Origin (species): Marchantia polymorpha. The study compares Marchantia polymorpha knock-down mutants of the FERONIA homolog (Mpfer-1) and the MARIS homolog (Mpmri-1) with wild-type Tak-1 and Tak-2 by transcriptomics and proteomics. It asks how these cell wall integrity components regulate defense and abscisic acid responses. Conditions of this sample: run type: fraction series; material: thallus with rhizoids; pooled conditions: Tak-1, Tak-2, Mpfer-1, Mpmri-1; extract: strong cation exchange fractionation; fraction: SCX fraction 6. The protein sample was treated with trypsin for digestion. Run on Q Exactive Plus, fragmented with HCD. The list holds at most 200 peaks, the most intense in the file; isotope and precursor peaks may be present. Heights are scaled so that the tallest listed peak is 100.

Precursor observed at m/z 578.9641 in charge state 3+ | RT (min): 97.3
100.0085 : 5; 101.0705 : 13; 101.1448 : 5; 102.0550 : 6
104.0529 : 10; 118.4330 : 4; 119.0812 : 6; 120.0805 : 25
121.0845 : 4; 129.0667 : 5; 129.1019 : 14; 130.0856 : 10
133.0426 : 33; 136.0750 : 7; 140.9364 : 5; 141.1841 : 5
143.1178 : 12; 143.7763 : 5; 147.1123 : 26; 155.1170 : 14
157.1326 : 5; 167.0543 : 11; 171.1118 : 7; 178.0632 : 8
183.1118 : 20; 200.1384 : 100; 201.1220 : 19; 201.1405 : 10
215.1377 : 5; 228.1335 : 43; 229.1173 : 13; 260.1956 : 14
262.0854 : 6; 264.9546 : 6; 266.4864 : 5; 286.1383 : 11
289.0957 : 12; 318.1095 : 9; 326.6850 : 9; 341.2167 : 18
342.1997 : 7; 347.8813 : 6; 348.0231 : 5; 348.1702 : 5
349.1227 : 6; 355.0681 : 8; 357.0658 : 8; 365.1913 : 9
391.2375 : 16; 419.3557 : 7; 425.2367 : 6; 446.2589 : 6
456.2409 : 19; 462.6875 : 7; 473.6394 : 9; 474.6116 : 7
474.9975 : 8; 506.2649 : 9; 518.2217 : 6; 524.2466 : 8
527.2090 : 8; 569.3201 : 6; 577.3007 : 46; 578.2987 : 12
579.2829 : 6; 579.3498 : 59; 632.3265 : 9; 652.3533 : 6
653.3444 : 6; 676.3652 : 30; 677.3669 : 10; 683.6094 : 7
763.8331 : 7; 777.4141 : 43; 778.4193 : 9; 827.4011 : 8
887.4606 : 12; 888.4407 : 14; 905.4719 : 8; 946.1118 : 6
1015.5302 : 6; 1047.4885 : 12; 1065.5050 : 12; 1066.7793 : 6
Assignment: NLLDLTC(cam)QTVADMIK
Chance of being right: 99%
Next best: n/a
Formula: C73H127N19O25S2; Theoretical neutral mass: 1733.8692 Da; Intensity explained: 65%; Backbone bonds with an ion: 13 of 14; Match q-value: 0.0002; Precursor neutral mass: 1733.870 Da; Residues whose order the peaks leave open: N1-L2
Peak identities:
101.0705  immonium Q
104.0529  immonium M
129.1019  y1-H2O
130.0856  y1-NH3
133.0426  immonium C(cam)
143.1178  int(VA-CO)
147.1123  y1
171.1118  int(VA)
183.1118  int(TV-H2O)
200.1384  a2
201.1220  int(TV)
201.1405  a2 M+1
215.1377  int(LT)
228.1335  b2
229.1173  int(LD)
260.1956  y2
262.0854  int(TC(cam))
286.1383  int(VAD)
289.0957  int(C(cam)Q)
318.1095  int(ADM)
341.2167  b3
342.1997  int(LLD)
391.2375  y3
456.2409  b4
506.2649  y4
524.2466  y9-H2O++
569.3201  b5
577.3007  y5
578.2987  y5 M+1
652.3533  b6-H2O
653.3444  b6-NH3
676.3652  y6
677.3669  y6 M+1
777.4141  y7
778.4193  y7 M+1
887.4606  y8-H2O
888.4407  y8-NH3
905.4719  y8
1047.4885  y9-H2O
1065.5050  y9